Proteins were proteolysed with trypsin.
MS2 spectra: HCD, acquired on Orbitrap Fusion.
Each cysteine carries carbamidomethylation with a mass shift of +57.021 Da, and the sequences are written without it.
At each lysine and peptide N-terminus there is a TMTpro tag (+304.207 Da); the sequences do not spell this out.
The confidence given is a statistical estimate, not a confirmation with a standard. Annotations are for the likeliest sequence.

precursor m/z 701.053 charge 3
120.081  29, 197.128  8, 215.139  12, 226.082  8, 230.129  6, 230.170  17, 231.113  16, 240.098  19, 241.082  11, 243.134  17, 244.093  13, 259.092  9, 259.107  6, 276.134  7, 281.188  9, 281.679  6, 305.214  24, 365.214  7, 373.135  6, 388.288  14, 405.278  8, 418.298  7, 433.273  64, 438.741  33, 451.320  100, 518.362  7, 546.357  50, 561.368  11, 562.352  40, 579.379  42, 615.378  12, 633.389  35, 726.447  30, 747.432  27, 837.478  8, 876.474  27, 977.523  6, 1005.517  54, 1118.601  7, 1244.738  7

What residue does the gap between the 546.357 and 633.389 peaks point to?
Observed difference: 87.032. Matching residue: serine (S). Residue mass: 87.032.

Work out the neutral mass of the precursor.
2100.137 Da, i.e. (m/z − 1.00728) × 3.

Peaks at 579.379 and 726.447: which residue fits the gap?
The observed gap, 147.068, agrees with the residue mass of phenylalanine (F), 147.068.

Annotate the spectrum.
451.320	y1
579.379	y2
726.447	y3
433.273	b1
546.357	b2
633.389	b3
747.432	b4
876.474	b5
1005.517	b6
1118.601	b7
561.368	y2-H2O
562.352	y2-NH3
281.679	y2-NH3 2+
837.478	y4-NH3
615.378	b3-H2O
405.278	a1
518.362	a2
977.523	a6
215.139	internal EL-CO
226.082	internal NE-H2O
241.082	internal EE-H2O
243.134	internal EL
244.093	internal NE
259.092	internal EE
276.134	internal QF
373.135	internal NEE
120.081	imm. F
305.214	whole tag

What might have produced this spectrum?
QLSNEELEQFQK
Match confidence: 99%

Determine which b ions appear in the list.
b1, b2, b3, b4, b5, b6 and b7.

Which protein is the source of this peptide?
Isoleucine--tRNA ligase, cytoplasmic (Iars1, F1LS86), residues 918 to 929.